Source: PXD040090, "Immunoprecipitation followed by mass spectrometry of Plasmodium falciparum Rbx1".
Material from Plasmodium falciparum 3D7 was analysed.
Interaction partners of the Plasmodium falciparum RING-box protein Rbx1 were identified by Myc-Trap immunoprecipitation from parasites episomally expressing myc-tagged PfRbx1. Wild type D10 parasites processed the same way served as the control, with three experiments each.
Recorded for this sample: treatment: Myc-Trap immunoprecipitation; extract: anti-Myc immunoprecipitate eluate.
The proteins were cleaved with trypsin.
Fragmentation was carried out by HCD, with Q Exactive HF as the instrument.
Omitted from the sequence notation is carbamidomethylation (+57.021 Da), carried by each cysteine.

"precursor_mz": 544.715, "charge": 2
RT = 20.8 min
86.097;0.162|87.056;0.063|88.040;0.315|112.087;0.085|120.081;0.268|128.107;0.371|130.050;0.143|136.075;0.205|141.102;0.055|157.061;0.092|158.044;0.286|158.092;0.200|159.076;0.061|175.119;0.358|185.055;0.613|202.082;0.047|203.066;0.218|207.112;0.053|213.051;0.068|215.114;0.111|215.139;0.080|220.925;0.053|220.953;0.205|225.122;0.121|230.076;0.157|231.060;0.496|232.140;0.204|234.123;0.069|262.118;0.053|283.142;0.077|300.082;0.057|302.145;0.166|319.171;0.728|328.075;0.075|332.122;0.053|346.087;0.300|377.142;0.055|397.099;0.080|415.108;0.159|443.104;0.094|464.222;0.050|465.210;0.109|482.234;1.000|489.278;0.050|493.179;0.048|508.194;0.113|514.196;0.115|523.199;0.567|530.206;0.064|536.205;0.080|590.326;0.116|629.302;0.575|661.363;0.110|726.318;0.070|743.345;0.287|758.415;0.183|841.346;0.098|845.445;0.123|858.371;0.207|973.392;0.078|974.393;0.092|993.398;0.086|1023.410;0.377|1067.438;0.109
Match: N(+0.98)DDNFYSGR
Estimated probability: 0.98
Alternative assignments: none
Modifications: deamidation on N1; Formula: C45H61N13O19; Intensity explained: 59%; Backbone bonds with an ion: 8 of 8; From protein: Serine/threonine protein kinase VPS15, putative (PF3D7_0823000, Q8IB64); Precursor neutral mass: 1087.415 Da; Stretches of unproven order: none
Explained peaks: imm. N (87.056), a1+ (88.040), imm. R-NH3 (112.087), imm. F (120.081), imm. Y (136.075), y1-NH3+ (158.092), y1+ (175.119), int DN-CO (202.082), a2+ (203.066), b2-H2O+ (213.051), y2-NH3+ (215.114), int DN (230.076), b2+ (231.060), y2+ (232.140), int NF-CO (234.123), int NF (262.118), y3-NH3+ (302.145), y3+ (319.171), b3-H2O+ (328.075), b3+ (346.087), int DNF (377.142), b4-NH3+ (443.104), y4-H2O+ (464.222), y4-NH3+ (465.210), y4+ (482.234), prec-NH3++ (536.205), y5+ (629.302), y6-NH3+ (726.318), y6+ (743.345), y7-NH3+ (841.346), y7+ (858.371), y8+ (973.392), y8+ iso1 (974.393)